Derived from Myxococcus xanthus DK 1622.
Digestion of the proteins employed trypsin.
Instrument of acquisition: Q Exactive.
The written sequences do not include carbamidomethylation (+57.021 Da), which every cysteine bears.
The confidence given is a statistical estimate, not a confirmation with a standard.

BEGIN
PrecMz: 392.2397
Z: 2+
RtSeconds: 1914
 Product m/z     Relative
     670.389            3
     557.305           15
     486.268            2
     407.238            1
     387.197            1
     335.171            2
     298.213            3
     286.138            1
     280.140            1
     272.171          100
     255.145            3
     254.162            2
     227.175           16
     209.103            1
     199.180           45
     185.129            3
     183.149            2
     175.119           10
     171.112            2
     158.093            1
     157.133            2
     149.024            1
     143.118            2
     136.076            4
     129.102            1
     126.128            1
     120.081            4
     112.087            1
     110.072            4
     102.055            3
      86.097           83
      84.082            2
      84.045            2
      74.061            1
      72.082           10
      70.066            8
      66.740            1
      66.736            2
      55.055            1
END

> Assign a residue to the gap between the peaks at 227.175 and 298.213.
That is a gap of 71.038, so it matches alanine (A) (residue mass 71.037).

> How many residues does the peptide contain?
A total of 7 residues.

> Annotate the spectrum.
175.119: y1; 272.171: y2; 387.197: y3; 486.268: y4; 557.305: y5; 670.389: y6; 227.175: b2; 298.213: b3; 158.093: y1-NH3; 254.162: y2-H2O; 255.145: y2-NH3; 199.180: a2; 143.118: int. AV-CO; 157.133: int. LA-CO; 171.112: int. AV; 185.129: int. LA; 286.138: int. AVD; 70.066: imm P; 72.082: imm V; 86.097: imm L/I; 112.087: imm R-NH3

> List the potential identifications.
LLAVDPR
Estimated confidence: 0.99